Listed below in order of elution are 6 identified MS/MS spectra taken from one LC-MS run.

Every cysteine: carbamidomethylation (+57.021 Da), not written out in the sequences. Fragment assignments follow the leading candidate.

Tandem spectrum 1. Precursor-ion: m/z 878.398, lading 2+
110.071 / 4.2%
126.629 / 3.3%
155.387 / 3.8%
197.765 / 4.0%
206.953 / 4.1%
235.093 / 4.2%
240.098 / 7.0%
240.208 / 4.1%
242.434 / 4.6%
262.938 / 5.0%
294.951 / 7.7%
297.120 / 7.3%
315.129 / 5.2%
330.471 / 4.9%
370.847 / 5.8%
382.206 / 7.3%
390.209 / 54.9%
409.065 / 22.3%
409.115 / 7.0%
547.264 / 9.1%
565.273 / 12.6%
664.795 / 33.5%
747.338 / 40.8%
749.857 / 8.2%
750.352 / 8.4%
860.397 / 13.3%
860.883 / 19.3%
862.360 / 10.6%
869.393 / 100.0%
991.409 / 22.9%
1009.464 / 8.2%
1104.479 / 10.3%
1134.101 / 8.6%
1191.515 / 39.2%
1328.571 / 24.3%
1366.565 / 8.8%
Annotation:
imm(H)	110.071
b(2)-H2O	240.098
b(3)-H2O	297.120
b(3)	315.129
y(4)	390.209
b(5)-H2O	547.264
b(5)	565.273
y(13) 2+	664.795
y(8)	747.338
y(15) 2+	749.857
y(9)	862.360
p-H2O 2+	869.393
y(10)	991.409
b(9)	1009.464
y(11)	1104.479
y(12)	1191.515
y(13)	1328.571
b(13)	1366.565
Possible identities:
1. EQGIHSLEDGGQDGASR: very high, 99%

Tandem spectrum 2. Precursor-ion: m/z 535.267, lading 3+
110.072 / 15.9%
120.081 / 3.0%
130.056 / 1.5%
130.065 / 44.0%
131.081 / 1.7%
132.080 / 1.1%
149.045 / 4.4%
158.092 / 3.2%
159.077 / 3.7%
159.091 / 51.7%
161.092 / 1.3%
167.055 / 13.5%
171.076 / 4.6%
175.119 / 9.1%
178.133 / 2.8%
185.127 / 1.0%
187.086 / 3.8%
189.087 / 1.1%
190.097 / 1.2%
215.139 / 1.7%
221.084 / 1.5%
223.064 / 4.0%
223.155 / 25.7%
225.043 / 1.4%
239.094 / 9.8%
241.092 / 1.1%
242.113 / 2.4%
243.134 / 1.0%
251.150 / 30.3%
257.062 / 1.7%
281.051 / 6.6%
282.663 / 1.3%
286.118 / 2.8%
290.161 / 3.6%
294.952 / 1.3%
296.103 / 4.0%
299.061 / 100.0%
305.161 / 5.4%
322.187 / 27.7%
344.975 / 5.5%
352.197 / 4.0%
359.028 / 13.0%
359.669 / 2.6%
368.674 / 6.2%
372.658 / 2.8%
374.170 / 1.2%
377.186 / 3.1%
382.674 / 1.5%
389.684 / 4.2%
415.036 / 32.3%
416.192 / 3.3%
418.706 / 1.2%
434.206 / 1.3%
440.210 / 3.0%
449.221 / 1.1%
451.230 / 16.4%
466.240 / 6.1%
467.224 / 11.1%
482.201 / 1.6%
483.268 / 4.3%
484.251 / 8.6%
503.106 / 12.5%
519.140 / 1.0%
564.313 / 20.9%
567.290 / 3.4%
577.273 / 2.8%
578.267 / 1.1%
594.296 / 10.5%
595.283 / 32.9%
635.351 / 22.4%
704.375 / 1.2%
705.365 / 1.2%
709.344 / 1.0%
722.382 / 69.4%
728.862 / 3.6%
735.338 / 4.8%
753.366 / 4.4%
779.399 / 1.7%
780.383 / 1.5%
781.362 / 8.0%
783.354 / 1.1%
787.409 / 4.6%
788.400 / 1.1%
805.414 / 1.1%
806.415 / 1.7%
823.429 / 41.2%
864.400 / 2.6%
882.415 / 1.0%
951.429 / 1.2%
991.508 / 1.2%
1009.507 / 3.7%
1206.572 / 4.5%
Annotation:
imm(H)	110.072
imm(F)	120.081
internal SA-CO	131.081
y(1)-NH3	158.092
internal SA	159.077
imm(W)	159.091
internal TS-CO	161.092
internal TS-H2O	171.076
y(1)	175.119
internal AL	185.127
internal TS	189.087
internal IT	215.139
a(2)	223.155
internal LE	243.134
b(2)	251.150
y(4) 2+	282.663
y(2)-NH3	305.161
y(2)	322.187
b(3)	352.197
b(6)-NH3 2+	382.674
internal QWT	416.192
y(3)-NH3	434.206
y(3)	451.230
b(4)	467.224
y(4)	564.313
a(5)	567.290
b(5)-H2O	577.273
b(5)	595.283
y(5)	635.351
y(6)-H2O	704.375
y(6)	722.382
a(6)	753.366
b(6)	781.362
y(7)-H2O	805.414
y(7)	823.429
b(7)-H2O	864.400
b(7)	882.415
b(8)-H2O	951.429
y(8)	1009.507
Possible identities:
1. HITN[Deamidated]QWTSALEFR: high, 85%
2. HITNQ[Deamidated]WTSALEFR: very low, 15%
Positional isomers that this scan does not fully resolve.

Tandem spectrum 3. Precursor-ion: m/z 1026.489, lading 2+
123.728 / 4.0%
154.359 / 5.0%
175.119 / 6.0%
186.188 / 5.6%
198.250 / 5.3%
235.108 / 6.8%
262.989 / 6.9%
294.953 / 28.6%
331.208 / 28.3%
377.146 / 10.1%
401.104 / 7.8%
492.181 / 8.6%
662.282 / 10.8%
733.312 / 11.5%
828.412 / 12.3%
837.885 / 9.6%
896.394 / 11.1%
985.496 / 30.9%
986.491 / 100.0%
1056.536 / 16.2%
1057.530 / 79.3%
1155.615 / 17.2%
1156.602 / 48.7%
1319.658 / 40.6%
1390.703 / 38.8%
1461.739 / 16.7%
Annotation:
y(1)	175.119
a(2)	235.108
y(3)	331.208
b(4)	377.146
b(5)	492.181
b(7)	662.282
b(8)	733.312
b(9)	896.394
y(9)	986.491
y(10)	1057.530
y(11)	1156.602
y(12)	1319.658
y(13)	1390.703
y(14)	1461.739
Possible identities:
1. DFGGDVAAYVAPTNDLN[Deamidated]GVR: high, 90%
2. DFGGDVAAYVAPTN[Deamidated]DLNGVR: very low, 5%
Positional isomers that this scan does not fully resolve.

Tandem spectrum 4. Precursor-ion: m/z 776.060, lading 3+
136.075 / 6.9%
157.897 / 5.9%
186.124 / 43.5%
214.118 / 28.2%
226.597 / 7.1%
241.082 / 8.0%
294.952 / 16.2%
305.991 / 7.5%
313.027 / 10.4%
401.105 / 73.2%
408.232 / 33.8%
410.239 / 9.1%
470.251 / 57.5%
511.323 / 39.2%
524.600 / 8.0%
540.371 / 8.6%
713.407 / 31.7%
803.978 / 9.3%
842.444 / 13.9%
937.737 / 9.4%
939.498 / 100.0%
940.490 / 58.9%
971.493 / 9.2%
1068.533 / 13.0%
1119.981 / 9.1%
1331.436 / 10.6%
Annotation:
a(2)	186.124
b(2)	214.118
b(4)-H2O	410.239
y(9) 2+	470.251
y(5)	511.323
b(7)	713.407
y(8)	842.444
y(9)	939.498
b(9)	971.493
y(10)	1068.533
Possible identities:
1. NVTLTLAEEASQEPEMAPLGPK picked at isotope +1: high, 90%

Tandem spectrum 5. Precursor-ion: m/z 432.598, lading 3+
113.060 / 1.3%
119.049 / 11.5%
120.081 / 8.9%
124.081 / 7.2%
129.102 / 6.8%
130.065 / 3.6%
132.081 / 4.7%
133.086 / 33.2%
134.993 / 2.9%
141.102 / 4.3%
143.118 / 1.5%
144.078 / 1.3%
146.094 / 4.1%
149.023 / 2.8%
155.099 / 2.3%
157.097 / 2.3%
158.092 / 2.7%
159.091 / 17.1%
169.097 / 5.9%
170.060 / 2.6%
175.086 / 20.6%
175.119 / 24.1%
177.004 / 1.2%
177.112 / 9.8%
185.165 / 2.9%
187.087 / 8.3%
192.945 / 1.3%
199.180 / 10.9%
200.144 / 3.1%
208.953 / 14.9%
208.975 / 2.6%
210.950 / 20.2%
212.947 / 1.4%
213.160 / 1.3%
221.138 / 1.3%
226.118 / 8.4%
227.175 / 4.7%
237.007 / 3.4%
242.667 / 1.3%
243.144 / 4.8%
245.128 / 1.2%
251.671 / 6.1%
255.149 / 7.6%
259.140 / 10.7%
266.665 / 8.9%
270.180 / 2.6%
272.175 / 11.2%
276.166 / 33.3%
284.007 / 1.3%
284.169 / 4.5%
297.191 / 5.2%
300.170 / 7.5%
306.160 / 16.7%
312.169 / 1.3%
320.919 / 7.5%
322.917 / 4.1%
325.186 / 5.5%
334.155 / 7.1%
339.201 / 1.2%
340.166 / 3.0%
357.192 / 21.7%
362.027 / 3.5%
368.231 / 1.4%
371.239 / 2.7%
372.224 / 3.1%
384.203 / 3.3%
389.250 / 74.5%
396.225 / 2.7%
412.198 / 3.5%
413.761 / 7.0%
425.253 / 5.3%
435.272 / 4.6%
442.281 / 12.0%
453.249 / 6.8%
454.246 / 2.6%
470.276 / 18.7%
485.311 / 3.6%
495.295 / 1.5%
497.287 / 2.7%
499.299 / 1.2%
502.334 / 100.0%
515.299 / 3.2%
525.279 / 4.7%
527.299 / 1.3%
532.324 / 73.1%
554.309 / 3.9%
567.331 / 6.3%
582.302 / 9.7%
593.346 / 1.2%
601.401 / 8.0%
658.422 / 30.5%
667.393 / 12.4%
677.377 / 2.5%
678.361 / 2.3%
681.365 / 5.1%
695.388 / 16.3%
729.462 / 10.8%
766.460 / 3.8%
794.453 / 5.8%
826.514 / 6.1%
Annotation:
internal GV-CO	129.102
internal PA-CO	141.102
internal GV	157.097
y(1)-NH3	158.092
imm(W)	159.091
internal PA	169.097
y(1)	175.119
internal VL-CO	185.165
internal LI-CO	199.180
internal VL	213.160
internal PAG	226.118
internal LI	227.175
y(4)-H2O 2+	242.667
y(4) 2+	251.671
y(2)-NH3	259.140
internal GVL	270.180
a(2)	272.175
y(2)	276.166
b(2)	300.170
internal PAGV	325.186
internal GLPA	339.201
b(3)	357.192
y(3)-H2O	371.239
y(3)-NH3	372.224
y(3)	389.250
y(8) 2+	413.761
a(4)	442.281
b(4)	470.276
y(4)-NH3	485.311
y(4)	502.334
b(5)	567.331
y(5)	601.401
y(6)	658.422
a(7)	667.393
b(7)-H2O	677.377
b(7)	695.388
y(7)	729.462
a(8)	766.460
b(8)	794.453
y(8)	826.514
Possible identities:
1. WLGLPAGVLITR: very high, 99%

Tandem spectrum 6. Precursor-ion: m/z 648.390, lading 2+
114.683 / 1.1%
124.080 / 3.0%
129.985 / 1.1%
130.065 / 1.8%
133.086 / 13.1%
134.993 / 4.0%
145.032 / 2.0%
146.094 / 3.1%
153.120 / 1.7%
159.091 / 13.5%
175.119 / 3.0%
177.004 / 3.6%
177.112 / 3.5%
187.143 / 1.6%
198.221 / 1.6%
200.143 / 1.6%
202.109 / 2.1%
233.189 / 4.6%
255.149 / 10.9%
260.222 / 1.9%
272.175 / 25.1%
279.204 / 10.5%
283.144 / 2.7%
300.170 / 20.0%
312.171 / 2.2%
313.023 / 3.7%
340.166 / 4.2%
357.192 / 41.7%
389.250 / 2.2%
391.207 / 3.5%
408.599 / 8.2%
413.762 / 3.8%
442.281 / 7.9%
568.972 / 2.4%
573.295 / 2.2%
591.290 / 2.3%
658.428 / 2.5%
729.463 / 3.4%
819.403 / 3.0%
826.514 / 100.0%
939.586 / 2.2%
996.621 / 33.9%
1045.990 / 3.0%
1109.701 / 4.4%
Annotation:
imm(W)	159.091
y(1)	175.119
a(2)	272.175
b(2)	300.170
b(3)	357.192
y(3)	389.250
y(8) 2+	413.762
y(6)	658.428
y(7)	729.463
y(8)	826.514
y(9)	939.586
y(10)	996.621
y(11)	1109.701
Possible identities:
1. WLGLPAGVLITR: high, 90%

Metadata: Sample source (organism): Homo sapiens. The peptides result from digestion with trypsin. Method used for fragmentation: HCD.